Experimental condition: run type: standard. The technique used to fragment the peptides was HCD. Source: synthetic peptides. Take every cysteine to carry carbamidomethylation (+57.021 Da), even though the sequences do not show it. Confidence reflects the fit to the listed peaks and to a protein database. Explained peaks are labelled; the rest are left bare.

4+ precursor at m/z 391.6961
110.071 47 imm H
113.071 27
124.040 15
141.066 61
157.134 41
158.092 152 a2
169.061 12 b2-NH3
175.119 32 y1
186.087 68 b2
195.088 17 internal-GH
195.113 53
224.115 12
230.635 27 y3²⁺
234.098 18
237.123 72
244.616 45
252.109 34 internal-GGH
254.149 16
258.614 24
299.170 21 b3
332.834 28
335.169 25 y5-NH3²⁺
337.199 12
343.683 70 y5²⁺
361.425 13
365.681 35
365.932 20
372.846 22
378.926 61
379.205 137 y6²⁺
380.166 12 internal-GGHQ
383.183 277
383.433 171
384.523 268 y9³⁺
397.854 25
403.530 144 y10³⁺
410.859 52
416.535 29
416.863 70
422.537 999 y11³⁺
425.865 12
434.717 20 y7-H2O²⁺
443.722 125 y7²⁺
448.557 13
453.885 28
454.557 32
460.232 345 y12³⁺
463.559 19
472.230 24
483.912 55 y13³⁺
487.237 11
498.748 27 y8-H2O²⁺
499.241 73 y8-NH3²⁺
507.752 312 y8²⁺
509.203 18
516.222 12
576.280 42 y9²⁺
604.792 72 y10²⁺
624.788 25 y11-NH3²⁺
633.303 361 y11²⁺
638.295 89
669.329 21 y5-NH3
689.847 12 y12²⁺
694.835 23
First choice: NALGGHQEAPERER
Conf.: 99%
Molecular formula: C63H102N24O23 | Precursor error: +0.2 ppm | Share of listed intensity explained: 71% | Bond coverage: 11 of 13 | Precursor neutral mass: 1562.755 Da | Residues the ladder does not order: P10-E11, R12-E13